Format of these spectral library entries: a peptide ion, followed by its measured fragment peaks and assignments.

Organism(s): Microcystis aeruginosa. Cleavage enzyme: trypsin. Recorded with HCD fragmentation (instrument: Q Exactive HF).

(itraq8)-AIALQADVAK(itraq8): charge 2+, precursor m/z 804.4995
(136.076, 994),
(139.087, 1484),
(141.093, 2895),
(141.103, 1364),
(143.100, 3886),
(145.100, 2990),
(145.110, 2842),
(147.109, 4034),
(149.116, 1312),
(158.092, 878),
(159.103, 1081),
(161.110, 1277),
(163.098, 1332),
(163.111, 1205),
(175.119, 2752),
(201.183, 10000),
(203.184, 4028),
(205.190, 2100),
(219.193, 5279),
(221.194, 2100),
(223.200, 999),
(304.226, 1649),
(305.209, 3493) (whole tag),
(348.253, 856) (a1),
(376.247, 8984) (b1),
(379.208, 5471),
(390.299, 851),
(392.241, 1094),
(418.294, 5336),
(451.315, 5596) (y1),
(489.331, 3890) (b2),
(521.283, 900),
(522.353, 1896) (y2),
(560.368, 4007) (b3),
(621.423, 1236) (y3),
(673.454, 1862) (b4),
(801.510, 1215) (b5),
(987.574, 1602) (b7),
(1303.796, 1263),
(1304.516, 2081)
Match confidence: 0.99

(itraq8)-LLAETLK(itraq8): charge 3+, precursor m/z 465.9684
(102.055, 2083) (imm. E),
(129.102, 754),
(136.076, 839),
(139.086, 1138),
(141.093, 1965),
(143.100, 2788),
(145.100, 1298),
(145.109, 1783),
(147.109, 2382),
(149.116, 1057),
(153.108, 1727),
(162.094, 870),
(187.144, 1296),
(201.087, 790),
(201.183, 5469),
(203.183, 2859),
(205.190, 1675),
(215.121, 878),
(219.193, 3511),
(221.194, 2252),
(223.200, 1271),
(305.209, 3130) (whole tag),
(390.298, 1285) (a1),
(404.277, 895),
(418.293, 9722) (b1),
(451.314, 10000) (y1),
(452.325, 1126),
(475.314, 781),
(519.343, 765),
(522.350, 1740),
(531.378, 4243) (b2),
(533.317, 1357),
(547.336, 753),
(564.399, 1174) (y2),
(602.414, 1952) (b3),
(632.387, 1249),
(647.361, 3350),
(731.456, 1226) (b4),
(760.447, 720),
(814.497, 677) (b5-H2O)
Match confidence: 0.99

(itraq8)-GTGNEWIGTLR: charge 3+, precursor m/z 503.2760
(102.055, 1692) (imm. E),
(130.065, 2177),
(132.081, 1203),
(141.093, 486),
(143.100, 571),
(145.109, 631),
(147.109, 557),
(153.108, 704),
(156.113, 513),
(158.092, 956) (y1-NH3),
(159.092, 10000) (imm. W),
(170.060, 574),
(175.119, 4221) (y1),
(187.086, 677),
(187.144, 458),
(201.183, 1047),
(203.184, 571),
(219.193, 773),
(221.194, 452),
(237.651, 783),
(251.648, 587),
(254.150, 809),
(271.176, 1211) (y2-NH3),
(288.203, 410) (y2),
(305.209, 562),
(308.670, 631),
(362.230, 616) (b1),
(380.241, 1412),
(389.249, 544) (y3),
(428.261, 717) (y4-H2O),
(429.245, 797) (y4-NH3),
(434.715, 688),
(443.721, 762),
(446.272, 7793) (y4),
(519.315, 431),
(559.356, 4910) (y5),
(616.332, 2371) (b4-H2O),
(702.453, 726),
(717.378, 954),
(745.380, 2316) (b5-H2O)
Match confidence: 0.99

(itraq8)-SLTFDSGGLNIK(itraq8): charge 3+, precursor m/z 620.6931
(136.076, 1103),
(139.087, 815),
(141.093, 1091),
(143.100, 1359),
(143.118, 1199),
(145.100, 959),
(145.110, 1260),
(147.109, 1879),
(175.118, 751),
(183.113, 702),
(200.139, 2006) (internal LN-CO),
(201.183, 4270),
(203.183, 1993),
(205.190, 1316),
(219.194, 3730),
(221.194, 1492),
(223.201, 805),
(228.134, 1411) (internal LN),
(263.102, 830) (internal FD),
(305.210, 1697) (whole tag),
(344.180, 991),
(374.232, 1428),
(392.241, 2117) (b1),
(451.315, 10000) (y1),
(468.273, 786),
(477.332, 685) (a2),
(487.315, 1014) (b2-H2O),
(505.326, 2251) (b2),
(562.345, 898),
(564.400, 1851) (y2),
(588.363, 2189) (b3-H2O),
(596.329, 876),
(606.376, 2234) (b3),
(622.332, 1037),
(661.417, 1121) (y3-NH3),
(667.368, 1681),
(678.441, 2078) (y3),
(753.445, 893) (b4),
(868.469, 1915) (b5),
(1069.543, 3079) (b8)
Match confidence: 0.99